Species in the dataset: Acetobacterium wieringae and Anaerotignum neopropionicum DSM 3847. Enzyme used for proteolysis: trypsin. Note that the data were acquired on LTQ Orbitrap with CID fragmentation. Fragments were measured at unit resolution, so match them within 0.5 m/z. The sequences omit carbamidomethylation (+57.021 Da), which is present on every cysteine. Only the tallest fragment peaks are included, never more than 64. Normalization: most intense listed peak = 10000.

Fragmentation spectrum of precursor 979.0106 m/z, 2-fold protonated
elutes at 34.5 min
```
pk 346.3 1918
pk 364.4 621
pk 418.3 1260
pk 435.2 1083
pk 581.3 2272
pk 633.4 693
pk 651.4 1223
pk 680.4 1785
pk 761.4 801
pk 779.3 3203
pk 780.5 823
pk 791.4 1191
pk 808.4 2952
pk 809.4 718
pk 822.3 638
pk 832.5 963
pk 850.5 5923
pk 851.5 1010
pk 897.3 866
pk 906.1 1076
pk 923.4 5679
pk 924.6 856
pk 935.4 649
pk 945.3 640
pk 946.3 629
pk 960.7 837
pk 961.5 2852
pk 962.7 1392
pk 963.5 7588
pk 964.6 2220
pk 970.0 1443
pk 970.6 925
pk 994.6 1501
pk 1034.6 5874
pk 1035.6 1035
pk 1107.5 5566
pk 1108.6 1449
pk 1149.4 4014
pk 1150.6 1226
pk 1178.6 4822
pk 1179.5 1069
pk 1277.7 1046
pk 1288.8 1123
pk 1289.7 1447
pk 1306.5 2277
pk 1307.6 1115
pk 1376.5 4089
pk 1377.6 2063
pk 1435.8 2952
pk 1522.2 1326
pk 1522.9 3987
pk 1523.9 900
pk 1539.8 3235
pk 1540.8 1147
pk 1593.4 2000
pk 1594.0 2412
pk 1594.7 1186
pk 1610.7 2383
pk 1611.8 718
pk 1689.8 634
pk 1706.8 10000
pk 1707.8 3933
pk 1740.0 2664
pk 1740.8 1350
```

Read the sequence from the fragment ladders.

The precursor has m/z 979.0106 and charge 2+, which gives a neutral mass of 1956.007 Da.

y series, reading in from the C-terminus, initial value water plus a proton (19.018):
y ion 418.3: +399.3 = a gap that this step does not resolve
y ion 581.3: +163.0 = Y
y ion 680.4: +99.1 = V
y ion 808.4: +128.0 = K/Q
y ion 923.4: +115.0 = D
y ion 994.6: +71.2 = A
y ion 1107.5: +112.9 = L/I
y ion 1178.6: +71.1 = A
y ion 1306.5: +127.9 = K/Q
y ion 1435.8: +129.3 = E
y ion 1522.9: +87.1 = S
y ion 1706.8: +183.9 = a gap that may be A + L/I, or P + S (this step gives no order)
Interval from the last y ion to the full peptide (MH+): 250.2 = a gap that may be H + L/I, or S + Y (this step gives no order)

b fragments, read from the N-terminus, starting with one proton (1.007):
b ion 364.4: +363.4 = a gap that this step does not resolve
b ion 435.2: +70.8 = A
b ion 651.4: +216.2 = a gap that may be D + T, or E + S (this step gives no order)
b ion 779.3: +127.9 = K/Q
b ion 850.5: +71.2 = A
b ion 963.5: +113.0 = L/I
b ion 1034.6: +71.1 = A
b ion 1149.4: +114.8 = D
b ion 1277.7: +128.3 = K/Q
b ion 1376.5: +98.8 = V
b ion 1539.8: +163.3 = Y
b ion 1610.7: +70.9 = A
b ion 1740.0: +129.3 = E
MH+ minus water minus the last b ion: 199.0 = a gap that may be A + K/Q (this step gives no order)

Given the precursor mass, the b ion at 364.4 and the y ion at 1706.8 break bonds that are 113.2 apart: L/I

What the steps support is <gap 250.2>LASE(K/Q)ALAD(K/Q)VYAE<gap 199.0>; they leave the rest open. Any L could be I.

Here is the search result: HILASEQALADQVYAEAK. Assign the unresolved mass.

The gap of 250.2 is HI, calculated 250.143.
The gap of 199.0 is AK, calculated 199.132.
The whole peptide comes to 1955.995 Da, against 1956.007 measured.

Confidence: 0.99
Fragment assignments:
ion	m/z
b3-H2O	346.3
b3	364.4
y4	418.3
b4	435.2
y5	581.3
b6-H2O	633.4
b6	651.4
y6	680.4
b7-H2O	761.4
b7	779.3
b7 M+1	780.5
y7-NH3	791.4
y7	808.4
y7 M+1	809.4
a8	822.3
b8-H2O	832.5
b8	850.5
b8 M+1	851.5
b17 2+	906.1
y8	923.4
y8 M+1	924.6
a9	935.4
b9-H2O	945.3
b9	963.5
b9 M+1	964.6
parent-H2O 2+	970.0
y9	994.6
b10	1034.6
b10 M+1	1035.6
y10	1107.5
y10 M+1	1108.6
b11	1149.4
b11 M+1	1150.6
y11	1178.6
y11 M+1	1179.5
b12	1277.7
y12	1306.5
y12 M+1	1307.6
b13	1376.5
b13 M+1	1377.6
y13	1435.8
y14	1522.9
y14 M+1	1523.9
b14	1539.8
b14 M+1	1540.8
b15	1610.7
b15 M+1	1611.8
y16-NH3	1689.8
y16	1706.8
y16 M+1	1707.8
b16	1740.0
b16 M+1	1740.8